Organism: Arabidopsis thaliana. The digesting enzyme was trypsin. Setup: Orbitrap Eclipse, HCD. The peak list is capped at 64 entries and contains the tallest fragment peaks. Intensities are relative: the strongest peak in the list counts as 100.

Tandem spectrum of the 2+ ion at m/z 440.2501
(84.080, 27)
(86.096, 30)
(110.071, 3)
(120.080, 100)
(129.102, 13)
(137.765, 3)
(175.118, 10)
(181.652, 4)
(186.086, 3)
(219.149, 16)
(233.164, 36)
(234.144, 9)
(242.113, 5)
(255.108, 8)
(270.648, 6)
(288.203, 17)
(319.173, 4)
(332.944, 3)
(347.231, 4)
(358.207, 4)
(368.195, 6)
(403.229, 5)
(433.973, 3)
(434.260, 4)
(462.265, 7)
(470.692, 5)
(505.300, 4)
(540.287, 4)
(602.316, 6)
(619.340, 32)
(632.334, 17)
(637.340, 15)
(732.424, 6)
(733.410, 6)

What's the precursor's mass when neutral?
A neutral mass of 878.486 Da follows from (m/z − 1.00728) × 2.

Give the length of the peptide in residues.
8 residues in total.

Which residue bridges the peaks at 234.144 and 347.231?
The peaks are 113.087 apart, matching leucine or isoleucine (L/I) with residue mass 113.084.

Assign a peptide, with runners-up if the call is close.
- FINASLSK (near certain)

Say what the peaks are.
  120.080 Imm-F
  233.164 a2
  619.340 y6
  86.096 Imm-L/I
  84.080 Imm-K-NH3
  129.102 y1-H2O
  234.144 y2
  732.424 y7
  602.316 y6-NH3
  505.300 y5
  347.231 y3
  434.260 y4
  186.086 NA internal

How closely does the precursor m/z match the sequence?
The m/z calculates to 440.2504, so the error is -0.6 ppm.

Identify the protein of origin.
Cysteine--tRNA ligase 2, cytoplasmic (At5g38830, B3LFA4), residues 390 to 397; the same sequence is also encoded elsewhere (other genes: 1).

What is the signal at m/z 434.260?
m/z 434.260 is due to y4, that is, the last 4 residues (SLSK), charge 1+.